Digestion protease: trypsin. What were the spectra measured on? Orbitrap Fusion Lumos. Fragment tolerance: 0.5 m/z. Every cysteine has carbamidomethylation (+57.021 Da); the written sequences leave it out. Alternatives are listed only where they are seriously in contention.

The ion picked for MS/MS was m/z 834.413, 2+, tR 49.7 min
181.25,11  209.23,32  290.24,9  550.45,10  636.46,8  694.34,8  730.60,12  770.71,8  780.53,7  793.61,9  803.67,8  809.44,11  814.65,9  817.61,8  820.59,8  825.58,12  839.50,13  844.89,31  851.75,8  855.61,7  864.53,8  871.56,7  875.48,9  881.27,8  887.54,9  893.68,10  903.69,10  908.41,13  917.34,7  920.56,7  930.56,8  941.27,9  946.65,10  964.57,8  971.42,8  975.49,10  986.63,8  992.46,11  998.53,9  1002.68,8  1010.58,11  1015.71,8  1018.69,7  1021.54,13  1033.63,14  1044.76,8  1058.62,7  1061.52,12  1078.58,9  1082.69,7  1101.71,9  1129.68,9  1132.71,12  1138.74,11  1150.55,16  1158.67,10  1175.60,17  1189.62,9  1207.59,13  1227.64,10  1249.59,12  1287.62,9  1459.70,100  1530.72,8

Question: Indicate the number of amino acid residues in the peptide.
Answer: The peptide has 15 residues.

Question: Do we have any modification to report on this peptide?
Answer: No, none to report.

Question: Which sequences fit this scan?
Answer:
- HAPLVELVDEDSESK: 99%

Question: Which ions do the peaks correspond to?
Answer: a2 = 181.25, b2 = 209.23, y6 = 694.34, y13^2 = 730.60, y7 = 809.44, precursor-H2O^2 = 825.58, y8 = 908.41, y9 = 1021.54, y10 = 1150.55, y11 = 1249.59, b12-H2O = 1287.62, y13 = 1459.70, y14 = 1530.72

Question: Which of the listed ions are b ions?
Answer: b2.

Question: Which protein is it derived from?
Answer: Methylcrotonoyl-CoA carboxylase subunit alpha, mitochondrial isoform X1 (MCCC1, A0ABM5G3Y3), residues 723 to 737.

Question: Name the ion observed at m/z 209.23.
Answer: The peak at m/z 209.23 comes from b2, that is, the first 2 residues (HA), charge 1+.